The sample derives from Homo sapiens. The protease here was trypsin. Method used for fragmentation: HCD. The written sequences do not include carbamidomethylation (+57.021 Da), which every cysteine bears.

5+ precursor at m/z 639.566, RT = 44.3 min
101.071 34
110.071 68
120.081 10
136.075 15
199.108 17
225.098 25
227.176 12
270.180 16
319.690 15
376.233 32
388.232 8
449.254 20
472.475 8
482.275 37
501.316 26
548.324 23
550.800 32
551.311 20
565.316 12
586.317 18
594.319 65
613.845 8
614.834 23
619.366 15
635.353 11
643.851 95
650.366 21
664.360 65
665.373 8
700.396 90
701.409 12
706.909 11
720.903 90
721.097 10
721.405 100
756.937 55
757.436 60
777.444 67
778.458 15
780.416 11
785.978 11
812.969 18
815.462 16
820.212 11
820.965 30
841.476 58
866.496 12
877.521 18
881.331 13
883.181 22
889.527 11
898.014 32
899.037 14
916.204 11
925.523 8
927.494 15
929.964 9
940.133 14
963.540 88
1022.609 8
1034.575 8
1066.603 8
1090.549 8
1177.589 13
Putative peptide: TPIHVAISSQHGVIIQLLVSHPDIHLNVR
Est. probability: 99%
Lower-ranked matches: none
Elemental formula: C144H237N43O39; Monoisotopic mass: 3192.7884 Da; Explained intensity: 78%; Bonds covered: 21 of 28; Organism: Homo sapiens; Neutral mass: 3192.794 Da
Ion assignments:
mz,ion
101.071,immonium Q
110.071,immonium H
199.108,b2
225.098,internal-SH
227.176,internal-II
270.180,internal-GVI
319.690,y5^2+
376.233,y6^2+
388.232,y3
449.254,b4
482.275,y8^2+
501.316,y4
548.324,b5
550.800,y9^2+
586.317,b11^2+
594.319,y10^2+
614.834,b12^2+
619.366,b6
643.851,y11^2+
664.360,b13^2+
700.396,y12^2+
720.903,b14^2+
721.405,b14^2+ isotope
756.937,y13^2+
757.436,y13^2+ isotope
777.444,b15^2+
820.965,y14^2+
841.476,b16^2+
866.496,y7
877.521,y15^2+
898.014,b17^2+
925.523,y16-17^2+
963.540,y8
1034.575,b10